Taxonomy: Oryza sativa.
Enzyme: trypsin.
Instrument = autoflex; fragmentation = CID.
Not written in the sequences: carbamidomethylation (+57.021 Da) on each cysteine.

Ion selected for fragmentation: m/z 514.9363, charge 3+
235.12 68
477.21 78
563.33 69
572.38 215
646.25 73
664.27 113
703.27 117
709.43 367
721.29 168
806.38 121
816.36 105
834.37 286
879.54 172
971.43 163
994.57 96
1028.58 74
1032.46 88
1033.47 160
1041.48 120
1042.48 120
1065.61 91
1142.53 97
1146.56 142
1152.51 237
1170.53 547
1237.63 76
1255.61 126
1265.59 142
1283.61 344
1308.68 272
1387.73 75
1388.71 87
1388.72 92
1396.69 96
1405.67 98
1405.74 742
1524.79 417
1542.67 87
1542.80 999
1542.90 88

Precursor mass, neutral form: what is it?
1541.787 Da, obtained as 3 × (m/z − 1.00728).

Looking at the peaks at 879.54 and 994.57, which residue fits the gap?
With a residue mass of 115.03, aspartate (D) matches the gap of 115.03.

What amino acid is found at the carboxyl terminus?
The residue is lysine (K).

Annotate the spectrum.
{"y5": 572.38, "y6": 709.43, "y8": 879.54, "y9": 994.57, "y10": 1065.61, "y13": 1405.74, "b2": 235.12, "b6": 664.27, "b7": 721.29, "b8": 834.37, "b9": 971.43, "b11": 1170.53, "b12": 1283.61, "b13": 1396.69, "y13-H2O": 1387.73, "y13-NH3": 1388.72, "b6-H2O": 646.25, "b7-H2O": 703.27, "b8-H2O": 816.36, "b11-H2O": 1152.51, "b12-H2O": 1265.59, "a8": 806.38, "a11": 1142.53, "a12": 1255.61, "parent": 1542.80}

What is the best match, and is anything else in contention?
HPNEADGLHAQLLK
Confidence: very strong